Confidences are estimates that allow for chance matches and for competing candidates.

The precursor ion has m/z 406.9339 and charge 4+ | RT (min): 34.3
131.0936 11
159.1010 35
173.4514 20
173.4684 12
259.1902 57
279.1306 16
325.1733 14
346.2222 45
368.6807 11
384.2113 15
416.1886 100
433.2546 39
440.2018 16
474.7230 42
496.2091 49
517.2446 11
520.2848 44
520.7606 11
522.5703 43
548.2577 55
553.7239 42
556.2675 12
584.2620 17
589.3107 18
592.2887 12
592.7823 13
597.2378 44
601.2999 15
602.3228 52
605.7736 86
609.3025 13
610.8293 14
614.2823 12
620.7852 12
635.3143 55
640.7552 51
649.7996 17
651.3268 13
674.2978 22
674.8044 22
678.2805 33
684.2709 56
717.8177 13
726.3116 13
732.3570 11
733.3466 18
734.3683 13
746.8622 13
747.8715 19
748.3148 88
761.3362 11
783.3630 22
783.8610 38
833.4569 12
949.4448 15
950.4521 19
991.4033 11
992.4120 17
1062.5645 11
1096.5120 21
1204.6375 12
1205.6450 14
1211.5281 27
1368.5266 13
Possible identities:
  SSSHDFDPTDSSSKK (prob. 99%)
Modifications: none | Monoisotopic mass: 1623.7013 Da | Mass error: +3.2 ppm | Matched intensity: 62% | Cleavages seen: 13 of 14 | Source protein: Rho guanine nucleotide exchange factor 12 (Arhgef12, Q8R4H2) | Location: 39-53 | Residues the ladder does not order: D7-P8
Interpreted peaks:
131.0936 11 z1
159.1010 35 ?
173.4514 20 ?
173.4684 12 ?
259.1902 57 z2
279.1306 16 c3
325.1733 14 ?
346.2222 45 z3
368.6807 11 z7^2
384.2113 15 ?
416.1886 100 c4
433.2546 39 z4
440.2018 16 ?
474.7230 42 z9^2
496.2091 49 c9^2
517.2446 11 ?
520.2848 44 z5
520.7606 11 ?
522.5703 43 ?
548.2577 55 z10^2
553.7239 42 c10^2
556.2675 12 ?
584.2620 17 ?
589.3107 18 ?
592.2887 12 ?
592.7823 13 ?
597.2378 44 c11^2
601.2999 15 ?
602.3228 52 ?
605.7736 86 z11^2
609.3025 13 ?
610.8293 14 ?
614.2823 12 ?
620.7852 12 ?
635.3143 55 z6
640.7552 51 c12^2
649.7996 17 ?
651.3268 13 y6
674.2978 22 z12^2
674.8044 22 z12^2 M+1
678.2805 33 c6
684.2709 56 c13^2
717.8177 13 z13^2
726.3116 13 ?
732.3570 11 ?
733.3466 18 ?
734.3683 13 ?
746.8622 13 ?
747.8715 19 ?
748.3148 88 c14^2
761.3362 11 z14^2
783.3630 22 ?
783.8610 38 ?
833.4569 12 ?
949.4448 15 z9+H
950.4521 19 ?
991.4033 11 c9
992.4120 17 ?
1062.5645 11 ?
1096.5120 21 z10+H
1204.6375 12 ?
1205.6450 14 ?
1211.5281 27 ?
1368.5266 13 ?

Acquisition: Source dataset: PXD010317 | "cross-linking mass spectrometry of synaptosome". Species of origin: Mus musculus. Experimental condition: run type: fraction series; strain: C57BL/6; material: cerebellum; extract: synaptosome fraction; treatment: DSSO cross-linking; fraction: SCX fraction 18. Protease used: trypsin. Setup: LTQ Orbitrap Elite, ETD.